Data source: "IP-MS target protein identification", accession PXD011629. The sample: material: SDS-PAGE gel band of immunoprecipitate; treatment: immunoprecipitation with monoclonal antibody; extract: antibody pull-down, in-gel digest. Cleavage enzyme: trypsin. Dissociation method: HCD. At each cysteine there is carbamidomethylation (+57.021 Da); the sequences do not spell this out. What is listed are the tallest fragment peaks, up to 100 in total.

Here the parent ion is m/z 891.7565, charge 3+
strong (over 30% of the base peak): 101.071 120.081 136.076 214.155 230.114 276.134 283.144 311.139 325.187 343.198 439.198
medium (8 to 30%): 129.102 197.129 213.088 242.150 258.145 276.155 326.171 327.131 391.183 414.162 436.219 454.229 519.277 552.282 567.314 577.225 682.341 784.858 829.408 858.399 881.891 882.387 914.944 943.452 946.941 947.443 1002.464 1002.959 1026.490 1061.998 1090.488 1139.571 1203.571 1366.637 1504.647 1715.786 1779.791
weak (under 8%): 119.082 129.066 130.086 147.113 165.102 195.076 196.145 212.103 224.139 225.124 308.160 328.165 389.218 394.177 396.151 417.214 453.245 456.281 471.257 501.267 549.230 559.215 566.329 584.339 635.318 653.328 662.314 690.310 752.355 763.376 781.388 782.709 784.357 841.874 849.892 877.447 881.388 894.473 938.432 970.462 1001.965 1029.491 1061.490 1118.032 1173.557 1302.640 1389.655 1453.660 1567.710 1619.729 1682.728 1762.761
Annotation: 147.113 y1, 276.155 y2, 391.183 y3, 519.277 y4, 682.341 y5, 829.408 y6, 943.452 y7, 1090.488 y8, 1203.571 y9, 1366.637 y10, 1453.660 y11, 1567.710 y12, 784.357 y12^2+, 1682.728 y13, 841.874 y13^2+, 1779.791 y14, 946.941 y15^2+, 1061.490 y17^2+, 1118.032 y18^2+, 311.139 b2, 439.198 b3, 552.282 b4, 653.328 b5, 781.388 b6, 894.473 b7, 129.102 y1-H2O, 130.086 y1-NH3, 258.145 y2-H2O, 501.267 y4-H2O, 1026.490 y8-CH4SO, 1139.571 y9-CH4SO, 1302.640 y10-CH4SO, 752.355 y12-CH4SO^2+, 1715.786 y14-CH4SO, 1762.761 y14-NH3, 881.388 y14-H2O^2+, 881.891 y14-NH3^2+, 914.944 y15-CH4SO^2+, 938.432 y15-NH3^2+, 1001.965 y16-H2O^2+, 1002.464 y16-NH3^2+, 1029.491 y17-CH4SO^2+, 1173.557 y19-NH3^2+, 635.318 b5-H2O, 763.376 b6-H2O, 877.447 b7-NH3, 283.144 a2, 212.103 internal-TQ-H2O, 213.088 internal-PD, 214.155 internal-QL-CO, 230.114 internal-TQ, 242.150 internal-QL, 276.134 internal-FQ, 325.187 internal-QLT-H2O, 326.171 internal-LPD, 327.131 internal-PDN, 343.198 internal-QLT, 389.218 internal-FQL, 414.162 internal-PDNS, 454.229 internal-QLPD, 456.281 internal-LTQL, 471.257 internal-QLTQ, 577.225 internal-PDNSY, 690.310 internal-PDNSYI, 101.071 imm. Q, 120.081 imm. F, 136.076 imm. Y, 784.858 y12^2+ iso1, 882.387 y14-NH3^2+ iso1, 947.443 y15^2+ iso1, 1002.959 y16-NH3^2+ iso1, 1061.998 y17^2+ iso1
Best hit: YFQLTQLPDNSYIM(ox)NFYKDEK (prob. 99%)
Elemental formula: C123H177N27O38S
Cleavages seen: 19 of 20
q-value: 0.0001
Protein: Dedicator of cytokinesis protein 10 (DOCK10, Q96BY6)
Protein positions: 210-230
Protein's organism: Homo sapiens
Order not fixed by the main ion series: Y1-F2